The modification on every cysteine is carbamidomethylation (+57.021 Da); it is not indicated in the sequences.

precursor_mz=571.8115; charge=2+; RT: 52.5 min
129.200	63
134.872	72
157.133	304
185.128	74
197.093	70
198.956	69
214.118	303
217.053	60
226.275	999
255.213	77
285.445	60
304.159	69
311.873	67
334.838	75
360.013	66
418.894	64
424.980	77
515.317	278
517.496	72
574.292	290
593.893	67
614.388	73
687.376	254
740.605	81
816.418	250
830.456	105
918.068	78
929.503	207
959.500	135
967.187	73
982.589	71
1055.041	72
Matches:
- VNIEIAQAER | very strong
Modifications: none; Molecular formula: C48H83N15O17; Monoisotopic mass: 1141.6091 Da; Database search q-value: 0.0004; Organism: Chlamydomonas reinhardtii; Observed mass: 1141.608 Da
What each peak is:
y2 +ER: 304.159
y5 +AQA: 574.292
y6 +I: 687.376
y7 +E: 816.418
y8 +I: 929.503
b2 +VN: 214.118
b2-NH3: 197.093

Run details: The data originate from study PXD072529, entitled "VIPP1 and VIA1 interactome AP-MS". The study covers Synechocystis sp. PCC 6803 and Chlamydomonas reinhardtii. Conditions of this sample: extract: co-immunoprecipitation eluate, in-gel trypsin digest. Protease used: trypsin. MS2 fragmentation method: HCD.